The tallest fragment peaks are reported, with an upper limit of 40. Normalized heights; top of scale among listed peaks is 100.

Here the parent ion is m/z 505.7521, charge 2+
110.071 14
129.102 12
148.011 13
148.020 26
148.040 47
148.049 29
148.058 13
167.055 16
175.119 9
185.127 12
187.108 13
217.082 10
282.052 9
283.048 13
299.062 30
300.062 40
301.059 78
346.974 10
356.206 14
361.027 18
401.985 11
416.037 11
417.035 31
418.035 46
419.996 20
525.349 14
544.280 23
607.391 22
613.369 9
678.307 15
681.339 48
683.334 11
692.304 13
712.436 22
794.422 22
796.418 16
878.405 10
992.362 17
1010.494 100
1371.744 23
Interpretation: SELHLMDR[+10.0083], 0.80
What each peak is:
110.071 14 Imm-H
129.102 12 ?
148.011 13 ?
148.020 26 ?
148.040 47 ?
148.049 29 ?
148.058 13 ?
167.055 16 ?
175.119 9 ?
185.127 12 y1
187.108 13 ?
217.082 10 b2
282.052 9 ?
283.048 13 ?
299.062 30 ?
300.062 40 ?
301.059 78 ?
346.974 10 ?
356.206 14 ?
361.027 18 ?
401.985 11 ?
416.037 11 ?
417.035 31 ?
418.035 46 ?
419.996 20 ?
525.349 14 ?
544.280 23 y4
607.391 22 ?
613.369 9 ?
678.307 15 ?
681.339 48 y5
683.334 11 ?
692.304 13 ?
712.436 22 ?
794.422 22 y6
796.418 16 ?
878.405 10 ?
992.362 17 ?
1010.494 100 precursor
1371.744 23 ?

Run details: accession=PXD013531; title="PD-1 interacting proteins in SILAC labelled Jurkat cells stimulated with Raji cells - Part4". The sample originates from Homo sapiens. Conditions of this sample: strain: Jurkat T cells with heavy-labelled Raji B cells; material: PD-1-OST affinity-purified complexes from cell lysate; extract: Strep-Tactin affinity purification. Proteins were cut into peptides with trypsin. Acquired on Orbitrap Fusion Lumos. Where isotope peaks gave a fragment's charge, it was converted to its singly charged m/z.